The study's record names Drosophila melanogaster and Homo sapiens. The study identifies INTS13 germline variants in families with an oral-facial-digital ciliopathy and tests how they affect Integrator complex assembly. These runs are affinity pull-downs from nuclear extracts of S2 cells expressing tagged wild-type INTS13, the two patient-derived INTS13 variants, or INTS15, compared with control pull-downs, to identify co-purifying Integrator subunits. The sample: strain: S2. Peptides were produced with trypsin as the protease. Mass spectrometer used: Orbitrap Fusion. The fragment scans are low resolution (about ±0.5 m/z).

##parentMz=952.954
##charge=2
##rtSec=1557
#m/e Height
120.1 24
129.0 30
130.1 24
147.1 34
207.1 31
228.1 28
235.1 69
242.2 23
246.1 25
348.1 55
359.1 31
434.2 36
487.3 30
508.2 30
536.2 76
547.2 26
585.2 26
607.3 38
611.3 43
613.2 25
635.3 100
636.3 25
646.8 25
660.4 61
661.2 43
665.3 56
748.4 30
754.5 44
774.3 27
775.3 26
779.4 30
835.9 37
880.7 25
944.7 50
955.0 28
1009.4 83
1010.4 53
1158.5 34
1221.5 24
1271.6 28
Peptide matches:
- SFLLDC[Carbamidomethyl]C[Carbamidomethyl]PHDILASTR - secure
Modifications: carbamidomethylation on C6 and carbamidomethylation on C7; Calculated mass: 1903.8921 Da; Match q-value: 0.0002; Protein match: Putative RNA-binding protein Alsin2 (Alsin2, Q9VVI1); Protein positions: 43-58; Measured neutral mass: 1903.893 Da
Interpreted peaks:
120.1 imm. F
207.1 a2
235.1 b2
348.1 b3
434.2 y4
547.2 y5
585.2 y10^2+
660.4 y6
665.3 y11^2+
779.4 y13^2+
835.9 y14^2+
1009.4 y9
1010.4 y9 iso1